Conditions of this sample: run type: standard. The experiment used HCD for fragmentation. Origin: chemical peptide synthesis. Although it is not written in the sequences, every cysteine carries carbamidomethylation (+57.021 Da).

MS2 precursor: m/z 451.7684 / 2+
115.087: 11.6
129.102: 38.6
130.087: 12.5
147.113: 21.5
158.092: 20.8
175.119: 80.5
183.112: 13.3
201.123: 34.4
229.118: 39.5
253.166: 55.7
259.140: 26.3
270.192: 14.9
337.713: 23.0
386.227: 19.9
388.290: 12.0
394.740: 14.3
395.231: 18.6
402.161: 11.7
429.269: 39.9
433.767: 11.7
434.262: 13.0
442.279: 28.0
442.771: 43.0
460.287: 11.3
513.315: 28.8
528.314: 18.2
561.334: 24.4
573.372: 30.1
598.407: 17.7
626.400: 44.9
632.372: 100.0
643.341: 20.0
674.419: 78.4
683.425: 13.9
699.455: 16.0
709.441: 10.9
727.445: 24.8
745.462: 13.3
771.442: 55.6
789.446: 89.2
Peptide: IDTGQKIK
Confidence: 0.99
Chemical formula: C39H71N11O13
Calculated monoisotopic mass: 901.5233 Da
Precursor error: -1.1 ppm
Bonds covered: 6 of 7
Precursor neutral mass: 901.522 Da
Order not fixed by the main ion series: G4-Q5
Peak identities:
y7	789.446
y6	674.419
y7-H2O	771.442
b2	229.118
y1-H2O	129.102
a2	201.123
y5	573.372
y6++	337.713
y1	147.113
b6	643.341
y7++	395.231
y1-NH3	130.087
y3	388.290
DTGQ internal	402.161
Probably mixed in: IRATALTR (2+, m/z 451.28): y1 175.119, b2 270.192, b4 442.279, y4 460.287, b5 513.315, y5 561.334, b6 626.400, y6 632.372, b7 727.445